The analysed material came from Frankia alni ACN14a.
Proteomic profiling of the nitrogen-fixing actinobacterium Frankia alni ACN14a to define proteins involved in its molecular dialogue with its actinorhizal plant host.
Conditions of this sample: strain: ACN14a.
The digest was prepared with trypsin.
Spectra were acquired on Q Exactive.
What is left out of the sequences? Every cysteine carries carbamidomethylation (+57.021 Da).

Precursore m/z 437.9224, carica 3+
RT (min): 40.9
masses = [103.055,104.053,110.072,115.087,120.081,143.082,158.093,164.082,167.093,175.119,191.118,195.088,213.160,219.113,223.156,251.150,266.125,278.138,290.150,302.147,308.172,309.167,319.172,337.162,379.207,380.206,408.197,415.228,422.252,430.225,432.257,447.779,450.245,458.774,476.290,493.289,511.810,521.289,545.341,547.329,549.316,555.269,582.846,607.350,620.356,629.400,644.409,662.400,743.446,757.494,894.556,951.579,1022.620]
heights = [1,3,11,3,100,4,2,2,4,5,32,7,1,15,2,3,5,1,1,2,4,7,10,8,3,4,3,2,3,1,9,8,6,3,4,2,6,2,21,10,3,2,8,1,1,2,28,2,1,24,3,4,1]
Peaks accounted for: 175.119 y1 +R, 319.172 y3 +GS, 432.257 y4 +I, 545.341 y5 +L, 644.409 y6 +V, 757.494 y7 +L, 894.556 y8 +H, 447.779 y8++, 951.579 y9 +G, 476.290 y9++, 1022.620 y10 +A, 511.810 y10++, 547.329 y11++ +A, 582.846 y12++ +A, 219.113 b2 +FA, 290.150 b3 +A, 555.269 b6 +AGH, 278.138 b6++, 158.093 y1-NH3, 302.147 y3-NH3, 415.228 y4-NH3, 191.118 a2, 115.087 internal AA-CO, 143.082 internal AA, 167.093 internal GH-CO, 195.088 internal GH, 213.160 internal LV, 223.156 internal HL-CO, 251.150 internal HL, 266.125 internal AGH, 308.172 internal GHL, 337.162 internal AAGH, 379.207 internal AGHL, 110.072 immonium H, 120.081 immonium F
Proposed peptides:
1) FAAAGHLVLIGSR, 99%
Mods: none | Formula: C60H98N18O15 | Theoretical neutral mass: 1310.7459 Da | Matched intensity: 88% | Bonds covered: 11 of 12 | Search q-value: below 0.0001 | Source protein: Oxidoreductase (FRAAL5173, Q0RFD3) | Residues: 33-45 | Taxon: Frankia alni